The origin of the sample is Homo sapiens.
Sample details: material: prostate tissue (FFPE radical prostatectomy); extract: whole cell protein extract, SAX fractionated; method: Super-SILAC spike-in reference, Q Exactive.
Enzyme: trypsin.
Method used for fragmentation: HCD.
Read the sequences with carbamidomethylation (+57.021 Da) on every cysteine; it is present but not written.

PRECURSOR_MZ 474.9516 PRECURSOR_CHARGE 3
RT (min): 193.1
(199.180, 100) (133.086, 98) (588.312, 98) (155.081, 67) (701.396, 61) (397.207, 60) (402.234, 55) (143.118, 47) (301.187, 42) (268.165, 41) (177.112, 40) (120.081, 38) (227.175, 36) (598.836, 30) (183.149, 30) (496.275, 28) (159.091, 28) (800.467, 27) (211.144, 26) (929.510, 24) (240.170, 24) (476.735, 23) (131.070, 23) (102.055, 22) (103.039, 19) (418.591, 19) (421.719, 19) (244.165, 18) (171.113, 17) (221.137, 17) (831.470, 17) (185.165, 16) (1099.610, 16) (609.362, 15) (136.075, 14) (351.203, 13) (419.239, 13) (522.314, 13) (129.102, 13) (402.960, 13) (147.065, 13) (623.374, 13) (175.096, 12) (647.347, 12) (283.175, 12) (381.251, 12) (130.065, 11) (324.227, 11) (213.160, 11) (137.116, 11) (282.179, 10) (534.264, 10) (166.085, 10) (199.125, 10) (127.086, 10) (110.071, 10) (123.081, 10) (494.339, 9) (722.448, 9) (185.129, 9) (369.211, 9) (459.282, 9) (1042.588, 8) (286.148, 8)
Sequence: LLPGIEVLWTGPK (secure)
Modifications: none
Molecular formula: C69H111N15O17
Calculated mass: 1421.8282 Da
Backbone bonds with an ion: 10 of 12
Protein: Protein O-GlcNAcase (OGA, O60502)
Species: Homo sapiens
Assigned peaks:
ion	m/z
a2	199.18
y5	588.31
y6	701.40
int PGIE	397.21
y4	402.23
y3	301.19
int LPG	268.17
b2	227.18
y11(2+)	598.84
int PGIEV	496.28
W immonium	159.09
y7	800.47
y8	929.51
E immonium	102.06
y2	244.17
y10	1099.61
int PGIEVL	609.36
y6(2+)	351.20
y1-18	129.10
b6	623.37
y3-18	283.18
b4	381.25
b3	324.23
b7	722.45
y9	1042.59
y5-17(2+)	286.15